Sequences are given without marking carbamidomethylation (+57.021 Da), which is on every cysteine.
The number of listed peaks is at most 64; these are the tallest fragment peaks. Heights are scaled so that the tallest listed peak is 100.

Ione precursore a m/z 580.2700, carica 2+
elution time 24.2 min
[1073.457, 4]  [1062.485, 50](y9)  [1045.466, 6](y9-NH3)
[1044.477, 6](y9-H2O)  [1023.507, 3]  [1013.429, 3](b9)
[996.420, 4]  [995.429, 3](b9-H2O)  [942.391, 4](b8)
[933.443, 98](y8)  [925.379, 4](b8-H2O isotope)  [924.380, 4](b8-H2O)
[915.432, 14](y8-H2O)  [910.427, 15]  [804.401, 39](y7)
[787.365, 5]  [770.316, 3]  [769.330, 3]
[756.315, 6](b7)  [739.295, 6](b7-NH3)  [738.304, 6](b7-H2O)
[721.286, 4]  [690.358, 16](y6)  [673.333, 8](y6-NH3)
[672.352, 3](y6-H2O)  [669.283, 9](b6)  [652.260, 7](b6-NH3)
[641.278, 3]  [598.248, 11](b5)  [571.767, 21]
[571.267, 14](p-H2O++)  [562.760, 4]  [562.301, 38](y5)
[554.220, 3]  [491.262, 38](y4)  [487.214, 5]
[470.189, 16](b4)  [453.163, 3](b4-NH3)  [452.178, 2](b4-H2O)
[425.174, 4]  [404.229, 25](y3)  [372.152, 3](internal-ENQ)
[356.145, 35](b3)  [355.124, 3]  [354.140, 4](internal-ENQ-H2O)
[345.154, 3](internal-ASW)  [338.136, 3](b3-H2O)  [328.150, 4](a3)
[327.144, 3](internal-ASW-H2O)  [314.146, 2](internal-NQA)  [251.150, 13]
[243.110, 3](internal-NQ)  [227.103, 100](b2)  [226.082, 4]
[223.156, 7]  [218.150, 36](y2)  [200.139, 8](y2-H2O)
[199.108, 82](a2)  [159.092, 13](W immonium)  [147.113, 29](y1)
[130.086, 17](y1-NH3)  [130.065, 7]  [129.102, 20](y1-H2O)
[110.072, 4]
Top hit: PEENQASWAK
Probability correct: 0.99
Competing matches: none close
PTMs: none
Chemical formula: C50H74N14O18
Calculated monoisotopic mass: 1158.5306 Da
Precursor error: -4.4 ppm
Explained intensity: 87%
Bond coverage: 9 of 9
Protein match: Jupiter microtubule associated homolog 1 (JPT1, Q9UK76)
Location: 55-64
Measured neutral mass: 1158.525 Da
Stretches of unproven order: none

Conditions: Sample origin: Homo sapiens. The fragments were produced by HCD.